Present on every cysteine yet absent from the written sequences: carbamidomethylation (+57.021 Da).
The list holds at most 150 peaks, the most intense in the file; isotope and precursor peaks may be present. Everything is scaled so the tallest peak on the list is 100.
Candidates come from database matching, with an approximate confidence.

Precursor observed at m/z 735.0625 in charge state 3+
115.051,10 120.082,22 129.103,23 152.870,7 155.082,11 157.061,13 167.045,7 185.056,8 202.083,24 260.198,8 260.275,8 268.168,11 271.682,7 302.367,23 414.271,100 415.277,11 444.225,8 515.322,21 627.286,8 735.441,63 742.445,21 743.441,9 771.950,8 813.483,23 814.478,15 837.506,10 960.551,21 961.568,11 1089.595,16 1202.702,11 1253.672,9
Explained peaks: 260.198 = y2+ +LK; 414.271 = y4+ +PG; 515.322 = y5+ +T; 742.445 = y7+ +NL; 813.483 = y8+ +A; 960.551 = y9+ +F; 1089.595 = y10+ +E; 202.083 = b2+ +SN; 129.103 = y1-H2O+; 185.056 = b2-NH3+; 155.082 = PG internal; 268.168 = PGL internal; 120.082 = F immonium; 415.277 = y4+ iso1
Proposed peptide: SNTNNLQTKLEFANLTPGLK
Confidence in the match: 90%
PTMs: none; Elemental formula: C96H159N27O32; Mass error: +0.6 ppm; Intensity explained: 59%; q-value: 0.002; Protein match: Non-selective voltage-gated ion channel 1 (POR1, P04840); Location: 76-95; Termini: one end was not made by the enzyme

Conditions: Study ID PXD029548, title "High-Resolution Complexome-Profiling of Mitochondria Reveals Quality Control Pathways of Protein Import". This one is from Saccharomyces cerevisiae. Conditions of this sample: material: isolated mitochondria; extract: digitonin-solubilised protein complexes, blue native gel slice; fraction: gel slice 113. The protein sample was treated with trypsin for digestion. Measured on Orbitrap Exploris 480.